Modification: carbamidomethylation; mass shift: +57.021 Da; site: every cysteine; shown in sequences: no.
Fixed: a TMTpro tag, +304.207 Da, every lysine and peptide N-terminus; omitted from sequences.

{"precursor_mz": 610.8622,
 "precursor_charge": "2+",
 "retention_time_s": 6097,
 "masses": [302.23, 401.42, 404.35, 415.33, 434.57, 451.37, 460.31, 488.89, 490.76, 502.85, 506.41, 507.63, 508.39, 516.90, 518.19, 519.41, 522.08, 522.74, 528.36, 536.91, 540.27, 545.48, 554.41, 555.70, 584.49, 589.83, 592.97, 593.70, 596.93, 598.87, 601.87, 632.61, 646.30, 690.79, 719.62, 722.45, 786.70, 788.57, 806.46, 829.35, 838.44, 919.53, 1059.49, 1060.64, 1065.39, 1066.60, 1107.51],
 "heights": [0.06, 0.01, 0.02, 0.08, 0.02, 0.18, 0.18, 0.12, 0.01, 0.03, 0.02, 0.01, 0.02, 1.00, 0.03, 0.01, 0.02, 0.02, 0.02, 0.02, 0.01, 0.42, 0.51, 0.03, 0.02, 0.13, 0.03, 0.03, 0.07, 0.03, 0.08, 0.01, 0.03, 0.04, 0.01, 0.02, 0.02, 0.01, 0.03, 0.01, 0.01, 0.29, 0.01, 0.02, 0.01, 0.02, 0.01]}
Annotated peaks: 919.53 -> b6; 601.87 -> precursor-18(2+); 415.33 -> y4; 302.23 -> y3; 806.46 -> b5; 404.35 -> b1
Rank 1: VNNSSLIGL, 99%
Modified residues: only the fixed ones; Theoretical neutral mass: 1219.7097 Da; Explained intensity: 15%; Bond coverage: 3 of 8; Protein's organism: Mus musculus; Peptide ends: one end was not made by the enzyme

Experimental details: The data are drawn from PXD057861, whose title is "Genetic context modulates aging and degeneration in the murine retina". This one is from Mus musculus. The digest was prepared with trypsin. Which instrument and fragmentation? Orbitrap Eclipse and CID. The fragment scans are low resolution (about ±0.5 m/z).